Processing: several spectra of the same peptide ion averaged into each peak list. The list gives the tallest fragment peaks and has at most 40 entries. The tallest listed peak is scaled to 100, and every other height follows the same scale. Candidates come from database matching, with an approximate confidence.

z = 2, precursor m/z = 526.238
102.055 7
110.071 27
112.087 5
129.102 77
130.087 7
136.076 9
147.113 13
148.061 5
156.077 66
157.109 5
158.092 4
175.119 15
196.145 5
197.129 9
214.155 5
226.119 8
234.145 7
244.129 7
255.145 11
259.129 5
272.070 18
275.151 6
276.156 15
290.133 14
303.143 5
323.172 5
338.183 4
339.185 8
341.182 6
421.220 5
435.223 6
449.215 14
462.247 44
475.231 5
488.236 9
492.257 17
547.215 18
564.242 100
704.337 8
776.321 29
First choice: RYEDPDKE, very high
Modified residues: none
Backbone bonds with an ion: 4 of 7
Protein's organism: Escherichia coli
Order not shown by the fragments: R1-E3, P5-D6
Fragment ions: 148.06 [y1], 276.16 [y2], 488.24 [y4], 449.22 [b3], 564.24 [b4], 776.32 [b6], 259.13 [y2-NH3], 303.14 [b2-NH3], 547.22 [b4-NH3], 421.22 [a3], 341.18 [internal PDK], 102.06 [Imm-E], 112.09 [Imm-R-NH3], 136.08 [Imm-Y]

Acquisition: Sample organism: Escherichia coli. Precursors were fragmented using HCD.